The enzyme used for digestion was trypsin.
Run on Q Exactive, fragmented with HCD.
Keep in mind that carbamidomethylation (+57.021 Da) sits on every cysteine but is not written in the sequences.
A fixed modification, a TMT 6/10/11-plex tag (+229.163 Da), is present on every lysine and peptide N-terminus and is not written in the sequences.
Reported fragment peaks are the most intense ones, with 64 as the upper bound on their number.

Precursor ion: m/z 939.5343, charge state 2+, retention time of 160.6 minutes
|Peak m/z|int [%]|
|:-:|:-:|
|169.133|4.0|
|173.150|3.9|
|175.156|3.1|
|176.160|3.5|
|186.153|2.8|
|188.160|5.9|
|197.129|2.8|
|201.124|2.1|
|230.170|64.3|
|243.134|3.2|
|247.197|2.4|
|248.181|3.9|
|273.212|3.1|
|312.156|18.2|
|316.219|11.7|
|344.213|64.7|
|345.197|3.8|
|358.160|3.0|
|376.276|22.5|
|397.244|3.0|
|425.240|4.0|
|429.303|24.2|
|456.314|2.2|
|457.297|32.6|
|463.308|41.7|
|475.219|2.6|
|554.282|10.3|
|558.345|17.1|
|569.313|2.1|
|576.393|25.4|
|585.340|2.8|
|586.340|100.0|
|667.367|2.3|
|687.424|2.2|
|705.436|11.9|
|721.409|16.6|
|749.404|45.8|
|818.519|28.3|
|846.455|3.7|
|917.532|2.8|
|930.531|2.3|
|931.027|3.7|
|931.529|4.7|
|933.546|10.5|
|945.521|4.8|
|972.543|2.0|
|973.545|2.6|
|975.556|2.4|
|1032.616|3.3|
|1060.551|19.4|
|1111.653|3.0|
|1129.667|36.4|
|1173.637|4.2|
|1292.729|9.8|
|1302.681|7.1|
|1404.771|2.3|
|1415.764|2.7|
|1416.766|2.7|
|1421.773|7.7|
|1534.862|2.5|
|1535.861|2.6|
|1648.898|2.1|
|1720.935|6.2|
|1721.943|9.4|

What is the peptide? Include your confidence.
NIEYPVDLEISK
Match confidence: near certain

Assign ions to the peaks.
b(3) at 586.340, b(1) at 344.213, tag ion at 230.170, b(4) at 749.404, y(2) at 463.308, y(8) at 1129.667, b(2) at 457.297, y(5) at 818.519, y(3) at 576.393, a(2) at 429.303, y(1) at 376.276, b(7) at 1060.551, internal PVD at 312.156, a(3) at 558.345, a(4) at 721.409, y(4) at 705.436, a(1) at 316.219, y(6) at 933.546, internal PVDLE at 554.282, y(9) at 1292.729, y(10) at 1421.773, b(9) at 1302.681, b(6) at 945.521, precursor-NH3++ iso1 at 931.529, b(8) at 1173.637, internal PV-CO at 169.133, internal PVDL at 425.240, precursor-NH3++ at 931.027, b(5) at 846.455, y(7) at 1032.616, internal IE at 243.134, y(8)-H2O at 1111.653, internal DLE at 358.160, internal PV at 197.129, a(6) at 917.532, b(10) iso1 at 1416.766, b(10) at 1415.764, internal YPVD at 475.219, y(11) iso1 at 1535.861, y(11) at 1534.862, precursor-H2O++ at 930.531, internal PVDLEI at 667.367, y(4)-H2O at 687.424, b(3)-NH3 at 569.313, internal IS at 201.124

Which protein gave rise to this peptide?
Ubiquitin carboxyl-terminal hydrolase 10 (USP10, Q14694), residues 703 to 714.

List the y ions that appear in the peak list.
y1, y2, y3, y4, y5, y6, y7, y8, y9, y10 and y11.

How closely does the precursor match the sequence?
The mass error is -0.6 ppm, as the calculated m/z is 939.5349.